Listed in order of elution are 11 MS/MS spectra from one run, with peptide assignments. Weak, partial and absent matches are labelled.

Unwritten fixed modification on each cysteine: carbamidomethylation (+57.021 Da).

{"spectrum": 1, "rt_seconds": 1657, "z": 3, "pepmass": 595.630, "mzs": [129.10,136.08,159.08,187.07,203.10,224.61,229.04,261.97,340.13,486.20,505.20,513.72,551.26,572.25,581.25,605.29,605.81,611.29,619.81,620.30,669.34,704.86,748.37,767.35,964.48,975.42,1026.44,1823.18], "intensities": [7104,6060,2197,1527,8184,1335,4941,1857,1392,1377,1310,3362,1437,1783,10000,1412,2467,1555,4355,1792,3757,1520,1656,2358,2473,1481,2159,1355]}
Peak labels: 203.10: y2+, 619.81: b13++, 669.34: b14++, 704.86: b15++, 748.37: b16++, 620.30: y13-H2O++, 611.29: b13-NH3++
Possible peptides:
1) KGEAAAERPGEAAVASSPS, 90%
Elemental formula: C73H121N23O29
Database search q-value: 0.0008

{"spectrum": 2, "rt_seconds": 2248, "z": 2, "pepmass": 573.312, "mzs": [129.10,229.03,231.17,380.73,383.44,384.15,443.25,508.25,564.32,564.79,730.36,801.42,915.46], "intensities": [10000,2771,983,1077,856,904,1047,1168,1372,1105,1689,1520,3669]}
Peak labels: 231.17: y2+, 730.36: b7+, 801.42: b8+, 915.46: b9+, 564.32: p-H2O++
Possible peptides:
1) KEVANSTANLV, 90%
Elemental formula: C48H84N14O18
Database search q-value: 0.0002

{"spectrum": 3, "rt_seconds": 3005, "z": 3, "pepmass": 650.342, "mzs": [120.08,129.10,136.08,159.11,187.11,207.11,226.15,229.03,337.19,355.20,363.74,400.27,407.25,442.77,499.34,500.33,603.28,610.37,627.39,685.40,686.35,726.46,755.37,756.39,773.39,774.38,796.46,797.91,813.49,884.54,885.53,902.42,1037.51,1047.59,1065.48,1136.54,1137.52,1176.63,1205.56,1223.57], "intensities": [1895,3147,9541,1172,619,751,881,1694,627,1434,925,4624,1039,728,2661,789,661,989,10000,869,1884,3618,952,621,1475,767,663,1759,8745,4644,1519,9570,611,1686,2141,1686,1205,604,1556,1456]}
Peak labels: 400.27: y3+, 499.34: y4+, 627.39: y5+, 726.46: y6+, 363.74: y6++, 813.49: y7+, 407.25: y7++, 884.54: y8+, 442.77: y8++, 1047.59: y9+, 1176.63: y10+, 797.91: y14++, 226.15: b2+, 355.20: b3+, 686.35: b6+, 773.39: b7+, 902.42: b8+, 1065.48: b9+, 1136.54: b10+, 1223.57: b11+, 129.10: y1-H2O+, 610.37: y5-NH3+, 796.46: y7-NH3+, 337.19: b3-H2O+, 755.37: b7-H2O+, 1205.56: b11-H2O+, 603.28: b11-H2O++, 159.11: internal-SV-CO, 187.11: internal-SV, 120.08: imm(F), 136.08: imm(Y)
Possible peptides:
1) KPEPSFSEYASVQVPRK, 99%
Elemental formula: C88H137N23O27
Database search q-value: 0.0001

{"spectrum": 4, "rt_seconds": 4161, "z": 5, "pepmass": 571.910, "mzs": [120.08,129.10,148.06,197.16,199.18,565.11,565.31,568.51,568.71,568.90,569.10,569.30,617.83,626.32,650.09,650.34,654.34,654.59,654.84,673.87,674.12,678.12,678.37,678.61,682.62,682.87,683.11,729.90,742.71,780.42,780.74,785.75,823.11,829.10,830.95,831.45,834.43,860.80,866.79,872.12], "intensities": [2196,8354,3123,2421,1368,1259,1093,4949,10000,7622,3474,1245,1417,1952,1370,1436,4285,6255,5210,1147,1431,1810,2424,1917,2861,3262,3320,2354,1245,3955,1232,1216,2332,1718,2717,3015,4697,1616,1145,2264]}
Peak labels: 148.06: y1+, 729.90: y12++, 780.42: y13++, 830.95: y14++, 834.43: y21+++, 872.12: y22+++, 823.11: b21+++, 860.80: b22+++, 568.51: p-NH3^5, 120.08: imm(F), 568.71: p-NH3^5 isotope, 568.90: p-NH3^5 2nd isotope, 569.10: p-NH3^5 3rd isotope, 831.45: y14++ isotope
Possible peptides:
1) KILTERGYSFTTTAEREIVRDIKE, 90%
Elemental formula: C125H207N35O41
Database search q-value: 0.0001

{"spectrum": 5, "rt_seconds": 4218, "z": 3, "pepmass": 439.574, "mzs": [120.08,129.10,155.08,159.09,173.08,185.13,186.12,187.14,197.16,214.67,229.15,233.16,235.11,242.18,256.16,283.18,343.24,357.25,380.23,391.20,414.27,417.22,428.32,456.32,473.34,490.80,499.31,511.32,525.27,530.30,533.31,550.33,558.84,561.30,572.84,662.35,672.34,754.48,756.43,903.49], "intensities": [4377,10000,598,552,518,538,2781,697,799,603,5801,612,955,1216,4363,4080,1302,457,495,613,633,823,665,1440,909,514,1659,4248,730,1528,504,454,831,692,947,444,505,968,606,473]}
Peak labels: 417.22: y3+, 530.30: y4+, 242.18: b2+, 120.08: imm(F), 159.09: imm(W)
Possible peptides:
1) KIPDWFLNRQ, 65%
Probable second peptide in the scan: KLTIQGLKDFTPGKPL [z=4] - 229.15: y2+, 343.24: b3+, 357.25: y3+, 414.27: y4+, 456.32: b4+, 511.32: y5+, 754.48: b7+

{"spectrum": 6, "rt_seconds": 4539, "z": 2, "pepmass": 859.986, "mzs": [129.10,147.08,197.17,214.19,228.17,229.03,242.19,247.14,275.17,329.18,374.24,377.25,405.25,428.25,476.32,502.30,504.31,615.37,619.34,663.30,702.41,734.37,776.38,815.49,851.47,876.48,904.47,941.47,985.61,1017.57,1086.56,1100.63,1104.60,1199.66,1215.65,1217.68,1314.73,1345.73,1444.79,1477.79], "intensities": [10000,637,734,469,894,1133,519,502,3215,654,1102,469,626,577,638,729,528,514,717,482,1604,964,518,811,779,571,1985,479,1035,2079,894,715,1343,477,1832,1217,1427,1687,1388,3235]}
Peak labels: 147.08: y1+, 275.17: y2+, 374.24: y3+, 502.30: y4+, 615.37: y5+, 702.41: y6+, 815.49: y7+, 985.61: y9+, 1100.63: y10+, 1215.65: y11+, 1314.73: y12+, 1477.79: y13+, 242.19: b2+, 405.25: b3+, 504.31: b4+, 619.34: b5+, 734.37: b6+, 904.47: b8+, 1017.57: b9+, 1104.60: b10+, 1217.68: b11+, 1345.73: b12+, 1444.79: b13+, 1086.56: b10-H2O+, 1199.66: b11-H2O+, 214.19: a2+, 377.25: a3+, 476.32: a4+, 876.48: a8+, 851.47: p-NH3++, 228.17: internal-VK, 329.18: internal-SLQ, 428.25: internal-SLQV
Possible peptides:
1) KIYVDDGLISLQVKQ, 99%
Elemental formula: C78H131N19O24
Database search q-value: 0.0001

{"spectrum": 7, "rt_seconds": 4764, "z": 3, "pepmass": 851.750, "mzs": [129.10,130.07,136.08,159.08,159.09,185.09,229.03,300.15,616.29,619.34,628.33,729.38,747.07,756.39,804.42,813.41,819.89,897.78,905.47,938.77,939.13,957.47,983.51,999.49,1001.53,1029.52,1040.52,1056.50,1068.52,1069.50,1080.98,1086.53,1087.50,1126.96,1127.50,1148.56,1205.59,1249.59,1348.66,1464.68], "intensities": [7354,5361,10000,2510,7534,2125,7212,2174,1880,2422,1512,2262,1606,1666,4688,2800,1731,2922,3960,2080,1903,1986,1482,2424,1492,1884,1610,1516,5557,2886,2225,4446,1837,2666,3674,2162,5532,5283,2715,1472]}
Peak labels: 619.34: y7+, 804.42: y9+, 905.47: y10+, 1148.56: y12+, 1205.59: y13+, 756.39: b7+, 813.41: b8+, 999.49: b9+, 1086.53: b10+, 1249.59: b11+, 1348.66: b12+, 159.08: y2-H2O+, 729.38: y8-H2O+, 1068.52: b10-H2O+, 1069.50: b10-NH3+, 616.29: b11-H2O++, 136.08: imm(Y), 159.09: imm(W)
Possible peptides:
1) KGQIEEAGWSYVGGWTGQGGSKLGT, 90%
Elemental formula: C113H169N31O37
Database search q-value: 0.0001

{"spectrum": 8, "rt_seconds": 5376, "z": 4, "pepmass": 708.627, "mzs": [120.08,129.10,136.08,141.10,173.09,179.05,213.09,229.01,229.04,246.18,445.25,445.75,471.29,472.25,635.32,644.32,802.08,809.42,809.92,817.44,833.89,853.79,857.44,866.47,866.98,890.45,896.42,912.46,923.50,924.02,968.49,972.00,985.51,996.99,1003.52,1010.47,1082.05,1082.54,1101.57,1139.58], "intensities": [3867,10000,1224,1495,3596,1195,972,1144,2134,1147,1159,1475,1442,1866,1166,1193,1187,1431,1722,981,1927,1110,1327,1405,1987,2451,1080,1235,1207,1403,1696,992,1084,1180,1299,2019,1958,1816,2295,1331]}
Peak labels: 246.18: y2+, 471.29: y4+, 445.25: y7++, 1101.57: y9+, 996.99: y17++, 1082.05: y19++, 809.42: b14++, 972.00: b17++, 120.08: b2-H2O++
Possible peptides:
1) KQIWLGLFDDRSSAIPDFRDPQKV, 90%
Elemental formula: C129H199N35O37
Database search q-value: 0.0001
Probable second peptide in the scan: KSGTASVVCLLNNFYPREA [z=3] - 472.25: y4+, 635.32: y5+, 896.42: y7+, 1003.52: b10+, 1010.47: y8+

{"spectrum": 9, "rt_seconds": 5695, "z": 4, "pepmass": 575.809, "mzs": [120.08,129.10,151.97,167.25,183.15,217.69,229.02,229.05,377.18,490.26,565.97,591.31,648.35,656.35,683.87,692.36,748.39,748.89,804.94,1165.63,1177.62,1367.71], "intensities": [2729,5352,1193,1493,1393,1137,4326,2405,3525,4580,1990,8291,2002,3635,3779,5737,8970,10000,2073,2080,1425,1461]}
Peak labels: 377.18: y3+, 490.26: y4+, 591.31: y5+, 692.36: y6+, 648.35: b11++, 683.87: b12++, 748.39: b13++, 804.94: b14++, 748.89: b13++ isotope
Possible peptides:
1) KSDPIQEIRDLAEITTLDRS, 90%
Elemental formula: C97H166N28O36
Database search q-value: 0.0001

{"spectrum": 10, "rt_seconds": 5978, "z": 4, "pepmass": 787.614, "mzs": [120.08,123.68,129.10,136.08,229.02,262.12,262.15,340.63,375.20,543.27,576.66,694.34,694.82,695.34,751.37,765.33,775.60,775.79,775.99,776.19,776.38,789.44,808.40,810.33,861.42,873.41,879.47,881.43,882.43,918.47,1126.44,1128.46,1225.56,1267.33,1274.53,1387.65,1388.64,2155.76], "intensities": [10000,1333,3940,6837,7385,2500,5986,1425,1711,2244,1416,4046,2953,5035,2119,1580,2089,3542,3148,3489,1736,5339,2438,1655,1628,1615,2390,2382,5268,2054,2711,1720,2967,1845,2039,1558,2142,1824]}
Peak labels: 262.15: y2+, 694.34: y6+, 879.47: y8+, 1387.65: y12+, 881.43: y15++, 1126.44: b9+, 375.20: internal-IFN, 120.08: imm(F), 136.08: imm(Y)
Possible peptides:
1) KCNENYTTDFIFNLYSEEGKGIFDSR, 60%

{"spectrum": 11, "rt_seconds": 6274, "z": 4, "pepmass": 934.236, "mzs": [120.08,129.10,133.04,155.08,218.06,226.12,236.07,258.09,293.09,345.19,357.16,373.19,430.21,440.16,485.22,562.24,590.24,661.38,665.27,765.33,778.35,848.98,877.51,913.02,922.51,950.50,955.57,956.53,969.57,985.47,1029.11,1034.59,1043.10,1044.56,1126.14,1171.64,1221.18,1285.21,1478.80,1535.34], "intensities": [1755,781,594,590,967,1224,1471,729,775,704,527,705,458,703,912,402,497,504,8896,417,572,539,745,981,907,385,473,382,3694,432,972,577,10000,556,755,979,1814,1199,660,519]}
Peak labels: 236.07: y2+, 293.09: y3+, 440.16: y4+, 665.27: y7+, 778.35: y8+, 661.38: b6+, 877.51: b16++, 913.02: b17++, 969.57: b18++, 1043.10: b19++, 1171.64: b21++, 1221.18: b22++, 1285.21: b23++, 1478.80: b28++, 1535.34: b29++, 218.06: y2-H2O+, 1034.59: b19-NH3++, 155.08: internal-PG, 226.12: internal-PGA, 258.09: internal-PC, 357.16: internal-PCV, 373.19: internal-PGAF, 430.21: internal-PGAFG, 485.22: internal-PCVQ, 590.24: internal-PGAFGC, 120.08: imm(F), 133.04: imm(C(cam))
Possible peptides:
1) KLPANHPLLTGQRVLDALFPCVQGGTTAIPGAFGCG, 90%
Elemental formula: C166H265N47O47S2
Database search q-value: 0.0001

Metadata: Sampled organism(s): Homo sapiens. Recorded for this sample: material: frontal cortex; clinical group: Alzheimer's disease. Proteolysis: Lys-N. Data were collected with HCD fragmentation on Orbitrap Eclipse.